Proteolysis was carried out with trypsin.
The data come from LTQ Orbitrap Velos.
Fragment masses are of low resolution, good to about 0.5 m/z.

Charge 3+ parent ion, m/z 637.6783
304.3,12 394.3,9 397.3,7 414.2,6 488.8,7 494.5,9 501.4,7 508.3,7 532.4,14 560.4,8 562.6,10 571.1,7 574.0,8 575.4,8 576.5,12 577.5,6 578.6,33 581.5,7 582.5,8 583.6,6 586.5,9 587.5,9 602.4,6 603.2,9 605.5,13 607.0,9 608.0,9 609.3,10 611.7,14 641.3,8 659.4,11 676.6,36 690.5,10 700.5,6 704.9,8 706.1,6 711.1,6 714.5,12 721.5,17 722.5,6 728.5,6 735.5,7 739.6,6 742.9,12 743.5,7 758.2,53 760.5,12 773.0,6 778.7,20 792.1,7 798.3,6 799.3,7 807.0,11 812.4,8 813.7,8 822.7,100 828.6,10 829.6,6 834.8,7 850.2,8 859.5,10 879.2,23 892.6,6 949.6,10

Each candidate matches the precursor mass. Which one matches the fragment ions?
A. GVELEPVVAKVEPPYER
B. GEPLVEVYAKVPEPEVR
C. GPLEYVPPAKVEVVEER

Option C: GPLEYVPPAKVEVVEER. The number of matched b and y ions is 3 for A, 3 for B and 17 for C.

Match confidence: 0.99
Peak annotations: 822.7 y14++, 758.2 y13++, 676.6 y12++, 578.6 y10++, 879.2 y15++, 532.4 y4, 576.5 b11++, 304.3 y2, 760.5 y6, 659.4 b6, 690.5 b13++, 859.5 y7, 494.5 y8++, 813.7 y14-H2O++, 560.4 b5, 397.3 b4